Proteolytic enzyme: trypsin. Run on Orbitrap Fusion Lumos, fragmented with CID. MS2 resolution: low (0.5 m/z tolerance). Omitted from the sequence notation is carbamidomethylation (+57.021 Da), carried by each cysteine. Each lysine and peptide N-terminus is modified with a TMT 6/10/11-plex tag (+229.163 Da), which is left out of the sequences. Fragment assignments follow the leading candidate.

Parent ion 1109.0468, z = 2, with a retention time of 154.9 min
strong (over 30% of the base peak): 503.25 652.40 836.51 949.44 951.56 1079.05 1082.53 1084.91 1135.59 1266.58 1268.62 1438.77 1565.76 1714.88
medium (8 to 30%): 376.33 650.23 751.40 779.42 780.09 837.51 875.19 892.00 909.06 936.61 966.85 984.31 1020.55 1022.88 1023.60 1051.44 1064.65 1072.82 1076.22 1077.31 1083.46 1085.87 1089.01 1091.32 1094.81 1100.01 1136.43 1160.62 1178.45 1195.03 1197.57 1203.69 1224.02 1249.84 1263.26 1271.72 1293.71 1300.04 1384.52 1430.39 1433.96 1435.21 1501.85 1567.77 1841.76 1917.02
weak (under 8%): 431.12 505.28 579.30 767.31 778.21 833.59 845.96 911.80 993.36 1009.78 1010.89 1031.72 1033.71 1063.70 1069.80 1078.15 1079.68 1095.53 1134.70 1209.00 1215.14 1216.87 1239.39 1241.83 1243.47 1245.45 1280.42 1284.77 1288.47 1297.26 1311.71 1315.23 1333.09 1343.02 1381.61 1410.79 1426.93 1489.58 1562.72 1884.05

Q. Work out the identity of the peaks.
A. 376.33 y1 +K; 505.28 y2 +E; 652.40 y3 +F; 767.31 y4 +D; 951.56 y6 +PS; 1082.53 y7 +M; 1197.57 y8 +D; 1268.62 y9 +A; 1381.61 y10 +I; 1438.77 y11 +G; 1567.77 y12 +E; 1714.88 y13 +F; 1917.02 y15 +SD; 503.25 b3 +ASD; 650.23 b4 +F; 779.42 b5 +E; 836.51 b6 +G; 949.44 b7 +I; 1020.55 b8 +A; 1135.59 b9 +D; 1266.58 b10 +M; 1565.76 b13 +PSD; 1841.76 b15 +FE; 1064.65 y7-H2O; 751.40 a5; 1100.01 prec-H2O^2; 837.51 b6 isotope; 1083.46 y7 isotope; 1136.43 b9 isotope

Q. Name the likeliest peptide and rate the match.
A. ASDFEGIADMPSDFEK, probability 99%

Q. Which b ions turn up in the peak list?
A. b3, b4, b5, b6, b7, b8, b9, b10, b13 and b15.